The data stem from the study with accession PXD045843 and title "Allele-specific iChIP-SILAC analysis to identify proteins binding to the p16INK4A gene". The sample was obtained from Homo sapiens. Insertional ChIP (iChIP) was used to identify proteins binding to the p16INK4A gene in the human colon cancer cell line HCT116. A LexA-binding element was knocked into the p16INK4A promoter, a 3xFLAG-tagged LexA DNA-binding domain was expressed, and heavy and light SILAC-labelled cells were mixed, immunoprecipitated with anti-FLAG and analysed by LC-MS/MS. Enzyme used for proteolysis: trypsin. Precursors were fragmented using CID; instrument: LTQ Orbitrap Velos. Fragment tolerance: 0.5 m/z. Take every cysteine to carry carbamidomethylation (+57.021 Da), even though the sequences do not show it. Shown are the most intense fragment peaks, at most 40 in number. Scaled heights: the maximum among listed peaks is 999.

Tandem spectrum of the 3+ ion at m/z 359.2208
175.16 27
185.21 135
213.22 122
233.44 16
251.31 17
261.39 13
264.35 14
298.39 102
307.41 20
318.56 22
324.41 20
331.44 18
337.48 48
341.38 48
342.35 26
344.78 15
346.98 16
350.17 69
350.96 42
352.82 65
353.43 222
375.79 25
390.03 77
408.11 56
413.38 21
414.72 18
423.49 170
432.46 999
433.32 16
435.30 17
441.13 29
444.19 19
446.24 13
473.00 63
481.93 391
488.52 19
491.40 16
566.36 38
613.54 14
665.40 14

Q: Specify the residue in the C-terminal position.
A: Arginine, symbol R.

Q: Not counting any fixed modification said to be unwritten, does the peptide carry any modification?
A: Yes. Modification(s): a heavy SILAC label on R9.

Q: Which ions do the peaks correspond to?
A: 185.21 = y1, 413.38 = y3, 307.41 = y5²⁺, 375.79 = y6²⁺, 432.46 = y7²⁺, 481.93 = y8²⁺, 213.22 = b2, 390.03 = b7²⁺, 423.49 = y7-H2O²⁺, 298.39 = y2 or a3, 353.43 = precursor-H2O³⁺

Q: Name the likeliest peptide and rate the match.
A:
1. IVLHSLDLR(+10) - 99%

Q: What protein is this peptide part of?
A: tRNA (guanine(26)-N(2))-dimethyltransferase (TRMT1, Q9NXH9), residues 294 to 302.

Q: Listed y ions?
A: y1, y3, y5, y6, y7 and y8.

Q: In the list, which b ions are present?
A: b2 and b7.